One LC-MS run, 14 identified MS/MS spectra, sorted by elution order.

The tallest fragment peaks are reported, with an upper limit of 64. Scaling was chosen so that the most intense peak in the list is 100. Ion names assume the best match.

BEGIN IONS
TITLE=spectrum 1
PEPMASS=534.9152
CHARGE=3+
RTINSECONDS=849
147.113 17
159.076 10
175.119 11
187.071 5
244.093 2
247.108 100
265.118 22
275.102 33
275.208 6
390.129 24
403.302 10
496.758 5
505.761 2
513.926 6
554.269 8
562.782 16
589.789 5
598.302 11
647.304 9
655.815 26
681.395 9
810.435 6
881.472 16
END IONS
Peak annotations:
147.113	y1
159.076	int(DA-CO)
187.071	int(DA)
244.093	int(NE)
265.118	a2
275.102	b2-H2O
275.208	y2
390.129	b3-H2O
403.302	y3
496.758	y8-H2O^2
505.761	y8^2
554.269	y9-NH3^2
562.782	y9^2
589.789	y10-NH3^2
598.302	y10^2
647.304	y11-NH3^2
655.815	y11^2
681.395	y5
810.435	y6
881.472	y7
Likeliest peptide: EYDANEAEYDKKK [99%]
Modified residues: none; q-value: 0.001

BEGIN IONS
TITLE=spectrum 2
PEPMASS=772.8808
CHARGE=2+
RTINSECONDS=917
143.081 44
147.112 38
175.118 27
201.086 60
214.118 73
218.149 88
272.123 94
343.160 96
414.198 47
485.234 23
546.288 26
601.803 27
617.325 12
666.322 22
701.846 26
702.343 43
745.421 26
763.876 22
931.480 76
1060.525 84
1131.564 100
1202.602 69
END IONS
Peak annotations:
143.081	b2
147.112	y1
201.086	int(AE)
214.118	b3
218.149	y2
272.123	int(AAE)
343.160	b4
414.198	b5
485.234	b6
546.288	y6
601.803	y13^2
617.325	y7
666.322	y14^2
701.846	y15^2
702.343	y15^2 iso1
745.421	y8
763.876	prec-H2O^2
931.480	y10
1060.525	y11
1131.564	y12
1202.602	y13
Likeliest peptide: AAAEAAEADKAAAGEAK [99%]
Modified residues: none; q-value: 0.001

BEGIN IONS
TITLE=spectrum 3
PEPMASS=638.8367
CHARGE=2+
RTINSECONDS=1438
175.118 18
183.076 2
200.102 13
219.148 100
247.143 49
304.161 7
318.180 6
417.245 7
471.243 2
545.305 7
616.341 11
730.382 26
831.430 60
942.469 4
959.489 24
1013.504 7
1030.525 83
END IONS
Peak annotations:
175.118	y1
200.102	int(AQ)
304.161	y2
318.180	b3
417.245	y3
471.243	y8-H2O^2
545.305	y4
616.341	y5
730.382	y6
831.430	y7
942.469	y8-NH3
959.489	y8
Likeliest peptide: FIGQTNAQIER [99%]
Modified residues: none; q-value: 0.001

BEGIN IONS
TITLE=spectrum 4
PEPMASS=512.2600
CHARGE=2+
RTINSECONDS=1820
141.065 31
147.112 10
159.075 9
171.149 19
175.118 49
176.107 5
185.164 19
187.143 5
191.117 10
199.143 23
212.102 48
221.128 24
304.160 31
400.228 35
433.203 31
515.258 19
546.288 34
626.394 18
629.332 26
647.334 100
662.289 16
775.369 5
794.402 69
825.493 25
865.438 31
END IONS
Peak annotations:
141.065	b2-H2O
159.075	b2
175.118	y1
212.102	b3-H2O
304.160	y2
433.203	y3
546.288	y4
647.334	y5
794.402	y6
865.438	y7
Likeliest peptide: GTAFTLEER [99%]
Modified residues: none; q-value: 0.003

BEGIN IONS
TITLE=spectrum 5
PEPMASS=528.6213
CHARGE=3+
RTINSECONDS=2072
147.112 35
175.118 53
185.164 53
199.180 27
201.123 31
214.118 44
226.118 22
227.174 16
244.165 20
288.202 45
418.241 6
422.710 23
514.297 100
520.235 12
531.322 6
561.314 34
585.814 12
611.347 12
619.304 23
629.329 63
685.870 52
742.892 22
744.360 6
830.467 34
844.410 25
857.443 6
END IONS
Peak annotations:
175.118	y1
201.123	int(IS)
214.118	b2
288.202	y2
514.297	y4
585.814	y10^2
629.329	y5
685.870	y12^2
742.892	y13^2
Likeliest peptide: VNISGNLTRDPELR [99%]
Modified residues: none; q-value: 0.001

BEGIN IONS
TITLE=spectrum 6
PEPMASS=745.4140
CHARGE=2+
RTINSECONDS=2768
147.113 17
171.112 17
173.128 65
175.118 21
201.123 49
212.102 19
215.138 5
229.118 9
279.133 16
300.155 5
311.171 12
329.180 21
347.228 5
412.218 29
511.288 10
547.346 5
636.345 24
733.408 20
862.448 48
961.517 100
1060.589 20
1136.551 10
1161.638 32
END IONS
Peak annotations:
147.113	y1
173.128	a2
201.123	b2
229.118	int(VE)
300.155	int(VEA)
311.171	b3-H2O
329.180	b3
347.228	y3
412.218	b4-H2O
511.288	b5-H2O
547.346	y5
636.345	y12-H2O^2
733.408	y7
862.448	y8
961.517	y9
1060.589	y10
1161.638	y11
Likeliest peptide: TVQTVVEADSLSIK [99%]
Modified residues: none; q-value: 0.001

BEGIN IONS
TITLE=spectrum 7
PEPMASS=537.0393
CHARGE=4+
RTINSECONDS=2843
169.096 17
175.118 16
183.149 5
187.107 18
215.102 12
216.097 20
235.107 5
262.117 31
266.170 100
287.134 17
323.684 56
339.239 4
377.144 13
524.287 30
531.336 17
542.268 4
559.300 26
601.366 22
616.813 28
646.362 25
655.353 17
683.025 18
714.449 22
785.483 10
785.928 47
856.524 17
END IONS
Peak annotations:
175.118	y1
187.107	a2
215.102	b2
262.117	int(FN)
266.170	y4^2
323.684	y5^2
339.239	int(PLK)
377.144	int(DFN)
524.287	y14^3
531.336	y4
559.300	y10^2
616.813	y11^2
646.362	y5
785.928	y14^2
Likeliest peptide: VDFNVPLKDGVVTDDTRVR [90%]
Modified residues: none; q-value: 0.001

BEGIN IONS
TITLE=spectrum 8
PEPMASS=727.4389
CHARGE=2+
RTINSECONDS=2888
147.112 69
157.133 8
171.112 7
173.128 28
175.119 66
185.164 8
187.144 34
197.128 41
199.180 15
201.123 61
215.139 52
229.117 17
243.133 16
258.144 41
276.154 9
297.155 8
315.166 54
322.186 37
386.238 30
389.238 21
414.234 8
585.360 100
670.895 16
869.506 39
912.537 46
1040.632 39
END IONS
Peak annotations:
147.112	y1
173.128	a2
197.128	int(VP)
201.123	b2
215.139	int(LE-CO)
229.117	int(DI)
243.133	int(LE)
258.144	y2-H2O
276.154	y2
297.155	b3-H2O
315.166	b3
386.238	a4
389.238	y3
414.234	b4
585.360	y5
670.895	y12^2
869.506	b8
912.537	y8
1040.632	y9
Likeliest peptide: ISNVKDIVPVLEK [99%]
Modified residues: none; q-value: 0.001

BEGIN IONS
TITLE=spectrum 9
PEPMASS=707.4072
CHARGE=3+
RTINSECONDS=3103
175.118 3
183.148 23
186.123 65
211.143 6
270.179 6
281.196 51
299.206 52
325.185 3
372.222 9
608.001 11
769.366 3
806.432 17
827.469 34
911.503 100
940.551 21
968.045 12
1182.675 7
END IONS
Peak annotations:
183.148	int(LP-CO)
186.123	b2
211.143	int(LP)
281.196	b3-H2O
299.206	b3
325.185	int(PIN)
372.222	y3
608.001	y16^3
806.432	y14^2
827.469	y7
911.503	y16^2
940.551	y8
968.045	y17^2
1182.675	y10
Likeliest peptide: GKLPINSEVEILGIREPQK [90%]
Modified residues: none; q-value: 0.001

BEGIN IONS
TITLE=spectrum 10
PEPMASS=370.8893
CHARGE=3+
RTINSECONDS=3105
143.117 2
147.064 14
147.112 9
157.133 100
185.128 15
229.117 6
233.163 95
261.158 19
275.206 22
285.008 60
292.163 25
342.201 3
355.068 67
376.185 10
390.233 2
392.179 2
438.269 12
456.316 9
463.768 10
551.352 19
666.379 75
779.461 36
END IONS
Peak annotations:
147.112	y1
157.133	a2
185.128	b2
229.117	int(LD)
233.163	int(LF-CO)
261.158	int(LF)
275.206	y2
292.163	int(YK)
342.201	int(LDL)
376.185	int(FLD)
390.233	y6^2
392.179	int(DLY)
438.269	y3
463.768	y7^2
551.352	y4
666.379	y5
779.461	y6
Likeliest peptide: ALFLDLYKK [99%]
Modified residues: none; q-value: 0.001

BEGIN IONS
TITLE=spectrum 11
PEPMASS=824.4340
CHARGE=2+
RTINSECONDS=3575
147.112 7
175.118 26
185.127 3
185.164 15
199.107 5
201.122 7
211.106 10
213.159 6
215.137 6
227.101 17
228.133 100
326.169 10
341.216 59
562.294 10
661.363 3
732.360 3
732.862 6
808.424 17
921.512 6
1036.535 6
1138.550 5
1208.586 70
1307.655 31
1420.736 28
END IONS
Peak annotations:
175.118	y1
185.164	int(LV-CO)
201.122	int(VT)
211.106	b2-NH3
213.159	int(LV)
228.133	b2
341.216	b3
562.294	y5
661.363	y6
808.424	y7
921.512	y8
1036.535	y9
1208.586	y11
1307.655	y12
1420.736	y13
Likeliest peptide: VQLVGDDLFVTNTAR [99%]
Modified residues: none; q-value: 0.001

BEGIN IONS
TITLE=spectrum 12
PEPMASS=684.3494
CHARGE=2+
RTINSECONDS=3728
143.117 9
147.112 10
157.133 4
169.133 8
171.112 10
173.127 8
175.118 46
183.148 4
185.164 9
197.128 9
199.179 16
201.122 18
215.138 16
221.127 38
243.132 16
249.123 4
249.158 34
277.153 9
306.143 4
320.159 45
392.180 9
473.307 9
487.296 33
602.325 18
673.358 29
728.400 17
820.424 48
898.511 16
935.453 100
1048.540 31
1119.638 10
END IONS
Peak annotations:
175.118	y1
249.158	int(YL-CO)
277.153	int(YL)
320.159	b3
392.180	int(YLD)
487.296	y4
602.325	y5
673.358	y6
820.424	y7
935.453	y8
1048.540	y9
Likeliest peptide: GVYLDFADAIQR [99%]
Modified residues: none; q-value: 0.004

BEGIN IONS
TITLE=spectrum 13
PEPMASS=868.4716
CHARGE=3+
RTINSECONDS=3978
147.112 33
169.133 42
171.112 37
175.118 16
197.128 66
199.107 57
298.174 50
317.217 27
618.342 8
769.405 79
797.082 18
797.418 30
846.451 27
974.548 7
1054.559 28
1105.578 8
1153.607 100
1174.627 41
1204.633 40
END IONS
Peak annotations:
147.112	y1
169.133	a2
171.112	int(VA)
197.128	b2
199.107	int(PT)
298.174	b3
317.217	y3
618.342	y6
769.405	y22^3
846.451	y8
974.548	y9
1054.559	y20^2
1153.607	y22^2
1174.627	y11
Likeliest peptide: VPTPTGSLTDLTFVAEKEVSVDAVK [90%]
Modified residues: none; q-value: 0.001

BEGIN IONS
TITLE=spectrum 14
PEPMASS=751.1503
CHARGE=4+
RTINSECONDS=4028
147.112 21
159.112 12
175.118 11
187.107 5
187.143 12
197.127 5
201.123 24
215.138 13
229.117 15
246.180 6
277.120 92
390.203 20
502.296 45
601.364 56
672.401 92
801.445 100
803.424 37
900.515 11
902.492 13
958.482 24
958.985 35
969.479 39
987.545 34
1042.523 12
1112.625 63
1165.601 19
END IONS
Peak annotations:
147.112	y1
159.112	y3^2
187.107	int(VS)
187.143	int(LT-CO)
197.127	b2
201.123	int(SL)
215.138	int(LT)
229.117	int(DL)
246.180	y2
502.296	y5
601.364	y6
672.401	y7
801.445	y8
900.515	y9
958.482	b18^2
958.985	b18^2 iso1
969.479	b10
987.545	y10
1042.523	b20-H2O^2
Likeliest peptide: VPTPTGSLTDLTFQAEKEVSVEAVNAAVK [90%]
Modified residues: none; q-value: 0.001

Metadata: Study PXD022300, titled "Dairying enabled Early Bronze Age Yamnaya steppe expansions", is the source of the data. Calculus decalcified in EDTA; proteins digested with trypsin by filter-aided sample preparation or SP3; C18 StageTip cleanup; nanoLC-MS/MS on a C18 HSS T3 column, data-dependent HCD on a Q Exactive HF or a Q Exactive. The peptides result from digestion with trypsin. The experiment used Q Exactive HF as its mass spectrometer.